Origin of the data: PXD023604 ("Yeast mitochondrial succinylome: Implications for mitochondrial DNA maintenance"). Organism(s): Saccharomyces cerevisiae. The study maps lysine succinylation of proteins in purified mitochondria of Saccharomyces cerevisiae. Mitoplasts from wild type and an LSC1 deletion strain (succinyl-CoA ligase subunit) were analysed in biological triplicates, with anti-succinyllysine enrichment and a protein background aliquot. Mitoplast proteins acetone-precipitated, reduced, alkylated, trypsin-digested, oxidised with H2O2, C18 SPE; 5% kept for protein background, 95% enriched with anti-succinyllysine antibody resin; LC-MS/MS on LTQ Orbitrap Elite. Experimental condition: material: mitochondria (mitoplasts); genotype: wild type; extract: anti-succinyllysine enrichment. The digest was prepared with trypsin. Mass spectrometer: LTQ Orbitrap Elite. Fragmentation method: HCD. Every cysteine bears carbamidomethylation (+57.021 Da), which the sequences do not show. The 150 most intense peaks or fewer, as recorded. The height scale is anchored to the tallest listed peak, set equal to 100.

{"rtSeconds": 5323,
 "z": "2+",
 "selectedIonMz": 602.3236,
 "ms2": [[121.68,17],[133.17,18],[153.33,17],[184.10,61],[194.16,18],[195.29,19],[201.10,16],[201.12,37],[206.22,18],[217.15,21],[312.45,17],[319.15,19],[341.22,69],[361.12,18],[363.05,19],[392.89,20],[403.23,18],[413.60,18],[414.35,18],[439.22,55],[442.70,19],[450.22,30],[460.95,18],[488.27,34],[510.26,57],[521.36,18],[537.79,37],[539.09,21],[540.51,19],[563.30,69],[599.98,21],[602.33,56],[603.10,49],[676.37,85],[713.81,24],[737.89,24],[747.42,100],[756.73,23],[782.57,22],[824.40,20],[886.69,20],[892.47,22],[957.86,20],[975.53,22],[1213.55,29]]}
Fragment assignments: 450.22 is y3 | 563.30 is y4 | 676.37 is y5 | 747.42 is y6 | 975.53 is y7 | 488.27 is y7 2+ | 439.22 is b3-H2O | 510.26 is b4-H2O | 201.12 is a2
Likeliest peptide: EVK[Succinyl]AILM[Oxidation]QR
Estimated probability: 99%
Modified residues: succinylation on K3 and oxidation on M7
Formula: C51H90N14O17S
Calculated monoisotopic mass: 1202.6329 Da
Error: -0.2 ppm
Matched intensity: 36%
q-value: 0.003
Species: Saccharomyces cerevisiae
Order not shown by the fragments: E1-V2, M7-R9